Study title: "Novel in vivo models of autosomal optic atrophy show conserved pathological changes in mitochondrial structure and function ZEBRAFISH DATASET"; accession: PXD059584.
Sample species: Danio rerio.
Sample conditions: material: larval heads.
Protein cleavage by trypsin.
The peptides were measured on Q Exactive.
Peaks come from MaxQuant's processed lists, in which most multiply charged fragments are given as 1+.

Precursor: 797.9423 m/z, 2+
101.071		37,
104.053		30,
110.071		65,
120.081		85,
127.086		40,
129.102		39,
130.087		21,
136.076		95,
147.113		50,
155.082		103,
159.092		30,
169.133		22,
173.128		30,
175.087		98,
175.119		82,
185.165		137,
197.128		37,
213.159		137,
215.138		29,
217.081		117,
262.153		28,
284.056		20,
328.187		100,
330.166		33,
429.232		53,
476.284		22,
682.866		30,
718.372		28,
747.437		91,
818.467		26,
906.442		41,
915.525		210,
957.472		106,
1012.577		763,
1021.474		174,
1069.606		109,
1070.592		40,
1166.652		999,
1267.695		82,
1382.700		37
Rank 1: VLDTPGPPAGTITISR (99%)
Modifications: none | Formula: C70H119N19O23 | Share of listed intensity explained: 75% | Cleavages seen: 11 of 15 | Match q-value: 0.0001 | Source protein: Titin isoform X1 (ttn.2, A0AC58GHF7) | Species: Danio rerio | Precursor neutral mass: 1593.870 Da | Residues whose order the peaks leave open: V1-L2, G10-I12, T13-I14
Assigned peaks: 1166.65 = y12, 1012.58 = y10, 915.53 = y9, 213.16 = b2, 185.17 = a2, 217.08 = DT internal, 1069.61 = y11, 155.08 = PG internal, 328.19 = b3, 747.44 = y7, 1267.70 = y13, 175.12 = y1, 429.23 = b4, 127.09 = PG-CO internal, 197.13 = TI-H2O internal, 330.17 = LDT internal, 682.87 = y14-H2O 2+, 215.14 = TI internal, 262.15 = y2, 818.47 = y8, 476.28 = y4